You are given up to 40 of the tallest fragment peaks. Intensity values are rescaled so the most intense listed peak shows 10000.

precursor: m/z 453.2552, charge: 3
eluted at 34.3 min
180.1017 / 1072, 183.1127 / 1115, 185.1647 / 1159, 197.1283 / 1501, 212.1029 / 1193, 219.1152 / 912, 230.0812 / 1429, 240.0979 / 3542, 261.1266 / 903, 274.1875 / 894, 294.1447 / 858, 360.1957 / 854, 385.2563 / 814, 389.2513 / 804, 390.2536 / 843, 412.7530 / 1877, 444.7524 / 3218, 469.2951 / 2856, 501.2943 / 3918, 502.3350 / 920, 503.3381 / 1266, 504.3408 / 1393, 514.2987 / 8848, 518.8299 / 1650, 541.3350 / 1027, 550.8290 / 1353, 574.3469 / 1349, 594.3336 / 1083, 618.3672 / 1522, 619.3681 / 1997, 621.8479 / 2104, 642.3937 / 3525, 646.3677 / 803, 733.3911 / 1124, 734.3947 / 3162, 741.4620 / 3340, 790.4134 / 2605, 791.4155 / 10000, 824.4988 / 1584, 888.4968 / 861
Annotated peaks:
- 514.30: y4
- 642.39: y5
- 741.46: y6
- 888.50: y7
- 444.75: y7^2+
- 501.29: y8^2+
- 550.83: y9^2+
- 824.50: y7-64
- 412.75: y7-64^2+
- 469.30: y8-64^2+
- 518.83: y9-64^2+
- 240.10: b2-18
- 360.20: internal-VLM[+15.9949]
Assignment: EQVLM[+15.9949]VKPLRE (confidence 99%)
Molecular formula: C59H104N16O18S; Theoretical neutral mass: 1356.7435 Da; Mass error: +0.2 ppm; Matched intensity: 46%; Bonds covered: 6 of 10; Protein: Fibronectin-binding protein, putative (CT0745, Q8KEE4); Protein's organism: Chlorobaculum tepidum; Observed mass: 1356.744 Da; Residues whose order the peaks leave open: E1-Q2, P8-E11

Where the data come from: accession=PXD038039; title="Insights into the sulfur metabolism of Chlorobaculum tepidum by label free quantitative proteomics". Sample organism: Chlorobaculum tepidum TLS. The sample: material: extracellular sulfur globules; time: 40 hours post incubation. enzyme=trypsin. For these spectra the fragmentation method was HCD.